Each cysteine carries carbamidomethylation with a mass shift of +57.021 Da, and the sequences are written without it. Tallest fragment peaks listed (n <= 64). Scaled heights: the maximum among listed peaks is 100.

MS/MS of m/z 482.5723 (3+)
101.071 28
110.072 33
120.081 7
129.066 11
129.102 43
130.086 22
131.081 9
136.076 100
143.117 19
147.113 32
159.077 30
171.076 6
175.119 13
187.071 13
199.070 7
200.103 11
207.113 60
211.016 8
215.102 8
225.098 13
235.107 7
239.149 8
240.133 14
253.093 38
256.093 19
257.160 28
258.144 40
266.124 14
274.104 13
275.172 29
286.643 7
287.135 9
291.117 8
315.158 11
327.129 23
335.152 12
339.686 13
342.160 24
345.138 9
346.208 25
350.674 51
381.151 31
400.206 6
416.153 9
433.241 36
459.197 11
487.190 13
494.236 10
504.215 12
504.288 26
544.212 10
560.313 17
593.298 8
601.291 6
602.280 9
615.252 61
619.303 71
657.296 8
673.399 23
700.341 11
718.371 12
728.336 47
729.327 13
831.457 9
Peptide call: AYDHQLVDQSAAK
Probability: 99%
Alternatives: n/a
Modified residues: none; Calculated monoisotopic mass: 1444.6947 Da; Precursor mass error: +0.3 ppm; Precursor neutral mass: 1444.695 Da; Stretches of unproven order: A1-Y2, D3-H4, D8-A12
Fragment assignments: imm(Q) (101.07), imm(H) (110.07), y1-H2O (129.10), y1-NH3 (130.09), imm(Y) (136.08), y1 (147.11), a2 (207.11), b2 (235.11), internal-QSA (287.14), internal-DHQ (381.15), internal-YDH (416.15), a4 (459.20), b4 (487.19), internal-DHQL (494.24), internal-YDHQ (544.21), y6-H2O (601.29), y6-NH3 (602.28), b5 (615.25), y6 (619.30), a6 (700.34), y7 (718.37), b6 (728.34), y8 (831.46)

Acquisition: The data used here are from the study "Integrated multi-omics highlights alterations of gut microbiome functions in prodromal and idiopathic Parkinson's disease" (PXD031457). Recorded for this sample: organism: human gut metagenome; material: feces; clinical group: idiopathic REM sleep behaviour disorder. The proteins had been digested by trypsin. These spectra were measured on Q Exactive HF.